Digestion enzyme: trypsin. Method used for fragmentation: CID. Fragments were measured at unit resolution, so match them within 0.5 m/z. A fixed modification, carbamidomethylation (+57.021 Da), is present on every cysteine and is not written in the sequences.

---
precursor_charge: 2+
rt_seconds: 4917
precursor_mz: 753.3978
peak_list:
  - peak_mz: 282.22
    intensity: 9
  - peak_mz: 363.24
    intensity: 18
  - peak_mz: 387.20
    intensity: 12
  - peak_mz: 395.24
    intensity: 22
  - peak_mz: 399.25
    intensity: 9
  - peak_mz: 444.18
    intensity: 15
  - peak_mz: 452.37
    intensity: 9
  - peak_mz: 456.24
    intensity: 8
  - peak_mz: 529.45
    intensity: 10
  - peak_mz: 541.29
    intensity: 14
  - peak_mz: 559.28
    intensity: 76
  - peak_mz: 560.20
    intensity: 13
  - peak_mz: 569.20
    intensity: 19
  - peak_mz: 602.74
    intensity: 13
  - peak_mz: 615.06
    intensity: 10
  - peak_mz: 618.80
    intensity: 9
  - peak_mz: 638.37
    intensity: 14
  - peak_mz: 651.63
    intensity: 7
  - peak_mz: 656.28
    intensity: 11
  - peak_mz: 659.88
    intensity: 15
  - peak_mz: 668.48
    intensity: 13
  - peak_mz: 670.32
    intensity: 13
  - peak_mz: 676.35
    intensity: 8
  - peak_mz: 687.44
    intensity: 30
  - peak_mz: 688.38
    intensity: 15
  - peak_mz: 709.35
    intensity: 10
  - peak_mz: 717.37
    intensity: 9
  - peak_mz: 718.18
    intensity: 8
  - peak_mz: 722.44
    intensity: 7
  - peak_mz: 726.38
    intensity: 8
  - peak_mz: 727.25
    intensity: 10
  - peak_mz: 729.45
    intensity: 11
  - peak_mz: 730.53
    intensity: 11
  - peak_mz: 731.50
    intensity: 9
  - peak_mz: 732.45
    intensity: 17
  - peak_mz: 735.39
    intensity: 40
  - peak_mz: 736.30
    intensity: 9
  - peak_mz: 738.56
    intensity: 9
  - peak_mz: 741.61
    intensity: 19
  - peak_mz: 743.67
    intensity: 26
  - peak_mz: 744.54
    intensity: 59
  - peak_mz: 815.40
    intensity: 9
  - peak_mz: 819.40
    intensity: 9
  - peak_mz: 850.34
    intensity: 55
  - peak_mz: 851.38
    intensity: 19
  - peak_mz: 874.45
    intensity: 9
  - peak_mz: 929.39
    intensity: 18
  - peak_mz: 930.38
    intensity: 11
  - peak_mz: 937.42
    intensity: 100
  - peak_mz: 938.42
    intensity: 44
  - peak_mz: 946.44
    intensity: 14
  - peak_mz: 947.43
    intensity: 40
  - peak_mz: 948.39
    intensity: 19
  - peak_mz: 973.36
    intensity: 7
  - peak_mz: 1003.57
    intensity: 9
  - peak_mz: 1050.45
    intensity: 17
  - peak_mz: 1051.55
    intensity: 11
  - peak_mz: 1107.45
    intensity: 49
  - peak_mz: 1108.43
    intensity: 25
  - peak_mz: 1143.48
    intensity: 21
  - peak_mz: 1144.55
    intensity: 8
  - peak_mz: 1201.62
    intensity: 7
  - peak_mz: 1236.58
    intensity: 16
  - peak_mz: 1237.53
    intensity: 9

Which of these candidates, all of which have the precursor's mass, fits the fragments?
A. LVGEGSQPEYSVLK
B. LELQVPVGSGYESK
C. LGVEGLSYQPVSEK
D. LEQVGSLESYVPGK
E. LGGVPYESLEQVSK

Option: C; peptide: LGVEGLSYQPVSEK.

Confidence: 0.99
Fragment ions: {"937.42": "y8", "559.28": "y5", "744.54": "p-H2O++", "850.34": "y7", "1107.45": "y10", "938.42": "y8 isotope", "947.43": "b9", "687.44": "y6", "1108.43": "y10 isotope", "1143.48": "b11", "948.39": "b9 isotope", "569.20": "b6", "851.38": "y7 isotope", "929.39": "b9-H2O", "363.24": "y3", "1050.45": "y9", "1236.58": "y11", "688.38": "y6 isotope", "444.18": "y4-H2O", "638.37": "b7-H2O", "541.29": "a6 or y5-H2O", "560.20": "y5 isotope", "670.32": "y6-NH3", "668.48": "y12++", "1051.55": "y9 isotope", "656.28": "b7", "1237.53": "y11 isotope", "618.80": "y11++", "399.25": "b4", "819.40": "b8", "456.24": "b5", "1144.55": "b11 isotope"}